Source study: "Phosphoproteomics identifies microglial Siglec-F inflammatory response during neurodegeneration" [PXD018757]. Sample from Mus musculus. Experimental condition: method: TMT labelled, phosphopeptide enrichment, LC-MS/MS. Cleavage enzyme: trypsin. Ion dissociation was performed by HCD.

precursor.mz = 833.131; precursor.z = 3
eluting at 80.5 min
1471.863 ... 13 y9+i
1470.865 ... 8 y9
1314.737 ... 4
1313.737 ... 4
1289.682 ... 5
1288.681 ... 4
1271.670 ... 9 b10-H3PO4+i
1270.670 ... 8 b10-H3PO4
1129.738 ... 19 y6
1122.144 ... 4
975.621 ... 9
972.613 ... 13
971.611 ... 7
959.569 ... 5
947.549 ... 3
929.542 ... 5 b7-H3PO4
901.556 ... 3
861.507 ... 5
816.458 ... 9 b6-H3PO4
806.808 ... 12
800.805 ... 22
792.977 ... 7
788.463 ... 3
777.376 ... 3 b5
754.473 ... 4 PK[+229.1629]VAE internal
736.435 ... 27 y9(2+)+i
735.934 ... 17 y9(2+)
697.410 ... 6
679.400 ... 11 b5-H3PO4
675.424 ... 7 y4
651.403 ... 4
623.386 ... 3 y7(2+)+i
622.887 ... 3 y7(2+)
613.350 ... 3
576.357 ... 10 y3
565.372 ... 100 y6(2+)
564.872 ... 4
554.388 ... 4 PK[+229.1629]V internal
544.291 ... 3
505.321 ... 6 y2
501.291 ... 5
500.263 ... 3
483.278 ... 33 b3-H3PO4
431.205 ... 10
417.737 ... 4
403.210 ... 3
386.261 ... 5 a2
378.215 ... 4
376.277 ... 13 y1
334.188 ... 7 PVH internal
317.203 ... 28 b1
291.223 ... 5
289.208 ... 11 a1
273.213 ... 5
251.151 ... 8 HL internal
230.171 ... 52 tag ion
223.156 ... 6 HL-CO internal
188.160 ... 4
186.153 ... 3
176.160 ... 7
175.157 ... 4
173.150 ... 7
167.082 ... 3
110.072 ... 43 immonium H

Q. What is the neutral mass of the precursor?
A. M = (m/z − 1.00728) × 3 = 2496.371 Da.

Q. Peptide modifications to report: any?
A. Yes. On the peptide: a TMT 6/10/11-plex tag on the N-terminus, phosphorylation on S3, a TMT 6/10/11-plex tag on K12 and a TMT 6/10/11-plex tag on K16.

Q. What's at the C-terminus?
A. That is lysine (K).

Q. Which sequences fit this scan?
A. {"[+229.1629]-SPS[+79.9663]PVHLPEDPK[+229.1629]VAEK[+229.1629]": "high"}

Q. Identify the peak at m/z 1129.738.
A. The signal at m/z 1129.738 corresponds to y6, namely the last 6 residues (PKVAEK), charge 1+.

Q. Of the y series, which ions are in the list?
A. y1, y2, y3, y4, y6, y7 and y9.